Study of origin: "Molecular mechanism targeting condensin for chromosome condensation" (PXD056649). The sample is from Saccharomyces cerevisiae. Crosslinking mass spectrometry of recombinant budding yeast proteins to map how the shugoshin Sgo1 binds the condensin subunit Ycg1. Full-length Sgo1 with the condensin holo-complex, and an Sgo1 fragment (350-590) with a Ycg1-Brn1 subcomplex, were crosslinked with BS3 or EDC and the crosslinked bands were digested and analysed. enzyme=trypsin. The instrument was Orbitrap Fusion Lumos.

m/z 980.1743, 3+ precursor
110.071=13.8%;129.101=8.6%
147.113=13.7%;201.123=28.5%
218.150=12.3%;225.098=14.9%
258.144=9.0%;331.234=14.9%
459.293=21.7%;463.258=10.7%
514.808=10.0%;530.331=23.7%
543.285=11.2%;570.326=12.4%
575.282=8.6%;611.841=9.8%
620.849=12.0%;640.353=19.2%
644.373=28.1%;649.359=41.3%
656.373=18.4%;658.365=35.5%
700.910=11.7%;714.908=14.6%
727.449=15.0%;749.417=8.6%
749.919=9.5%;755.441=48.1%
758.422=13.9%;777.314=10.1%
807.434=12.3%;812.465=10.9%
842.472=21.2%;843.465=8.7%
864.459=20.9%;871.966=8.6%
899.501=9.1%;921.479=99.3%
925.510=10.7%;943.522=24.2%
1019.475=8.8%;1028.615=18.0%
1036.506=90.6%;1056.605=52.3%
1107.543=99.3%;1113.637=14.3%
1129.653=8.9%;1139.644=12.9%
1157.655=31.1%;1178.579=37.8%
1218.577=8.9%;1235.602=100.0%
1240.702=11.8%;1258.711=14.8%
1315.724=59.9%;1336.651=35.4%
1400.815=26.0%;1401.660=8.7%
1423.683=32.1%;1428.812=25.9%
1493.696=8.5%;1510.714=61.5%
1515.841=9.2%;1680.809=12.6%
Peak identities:
147.113 → y1
218.150 → y2
331.234 → y3
459.293 → y4
530.331 → y5
644.373 → y6
807.434 → y7
864.459 → y8
921.479 → y9
1036.506 → y10
1107.543 → y11
1178.579 → y12
1235.602 → y13
1336.651 → y14
1423.683 → y15
1510.714 → y16
1680.809 → y18
543.285 → b4
656.373 → b5
755.441 → b6
842.472 → b7
943.522 → b8
1056.605 → b9
1157.655 → b10
1258.711 → b11
1315.724 → b12
658.365 → b12^2
1428.812 → b13
714.908 → b13^2
1515.841 → b14
758.422 → b14^2
129.101 → y1-H2O
201.123 → y2-NH3
1019.475 → y10-NH3
1218.577 → y13-NH3
1493.696 → y16-NH3
925.510 → b8-H2O
463.258 → b8-H2O^2
1139.644 → b10-H2O
570.326 → b10-H2O^2
620.849 → b11-H2O^2
649.359 → b12-H2O^2
749.417 → b14-H2O^2
843.465 → b16-H2O^2
871.966 → b17-H2O^2
727.449 → a6
1028.615 → a9
1129.653 → a10
1400.815 → a13
258.144 → internal-KE
749.919 → b14-H2O^2+i
Likeliest peptide: RKEELVSTLTTGISSTGAADGGYNAQLAK
Confidence in the match: 0.99
Molecular formula: C124H208N36O46 | Theoretical neutral mass: 2937.5043 Da | Precursor error: -1.1 ppm | Intensity explained: 90% | From protein: Structural maintenance of chromosomes protein 2 (SMC2, P38989) | Protein positions: 377-405 | Species: Saccharomyces cerevisiae | Precursor neutral mass: 2937.501 Da | Order taken from the database: R1-E4